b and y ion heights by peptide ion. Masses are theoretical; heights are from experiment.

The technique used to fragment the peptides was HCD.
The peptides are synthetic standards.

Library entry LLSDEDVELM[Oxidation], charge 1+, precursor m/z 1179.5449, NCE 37
166.05	100 y1
227.18	62 b2
279.14	57 y2
314.21	18 b3
408.18	1 y3
429.23	20 b4
558.28	13 b5
673.30	17 b6
772.37	2 b7
901.41	1 b8

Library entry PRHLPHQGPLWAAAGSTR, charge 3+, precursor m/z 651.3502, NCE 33
175.12	59 y1
254.16	11 b2
369.71	27 b6 2+
391.22	11 b3
420.22	10 y4
433.74	30 b7 2+
462.25	36 b8 2+
491.26	28 y5
504.30	65 b4
562.29	44 y6
567.32	33 b10 2+
633.33	100 y7
660.36	8 b11 2+
738.42	48 b6
819.41	99 y8
866.47	10 b7
1029.55	35 y10
1086.57	58 y11
1214.63	10 y12

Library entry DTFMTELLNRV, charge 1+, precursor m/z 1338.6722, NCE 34
274.19	9 y2
364.15	18 b3
388.23	8 y3
495.19	12 b4
501.31	8 y4
596.24	11 b5
614.40	55 y5
725.28	28 b6
743.44	7 y6
838.37	24 b7
844.49	6 y7
951.45	10 b8
975.53	5 y8
1122.60	7 y9
1221.59	20 b10
1223.65	100 y10

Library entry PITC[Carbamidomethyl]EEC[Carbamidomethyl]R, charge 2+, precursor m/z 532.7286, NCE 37
175.12	9 y1
211.14	17 b2
312.19	4 b3
335.15	10 y2
377.14	2 y5 2+
427.66	1 y6 2+
464.19	10 y3
472.22	1 b4
593.23	12 y4
753.27	22 y5
854.31	100 y6
967.40	25 y7

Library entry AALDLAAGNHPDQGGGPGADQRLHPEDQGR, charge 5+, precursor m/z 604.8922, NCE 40
143.08	47 b2
175.12	32 y1
232.14	9 y2
238.12	3 y4 2+
256.17	15 b3
351.16	33 y6 2+
360.20	100 y3
371.19	31 b4
412.55	4 y10 3+
419.69	2 y7 2+
475.23	23 y4
484.28	2 b5
493.57	2 y13 3+
525.93	18 y14 3+
544.93	2 y15 3+
554.29	4 y9 2+
582.95	3 y17 3+
604.27	19 y5
618.32	79 y10 2+
675.83	10 y11 2+
690.66	4 b22 3+
696.33	10 y20 3+
701.32	43 y6
711.35	6 y12 2+
739.86	19 y13 2+
788.38	18 y14 2+
816.90	5 y15 2+
822.71	3 y24 3+
838.38	11 y7
845.41	8 y16 2+
846.39	11 y25 3+
873.92	13 y17 2+
930.44	8 b28 3+
937.95	16 y18 2+
951.46	8 y8
995.46	10 y19 2+
1035.49	8 b22 2+
1043.99	27 y20 2+
1235.62	4 y10
1388.66	3 b15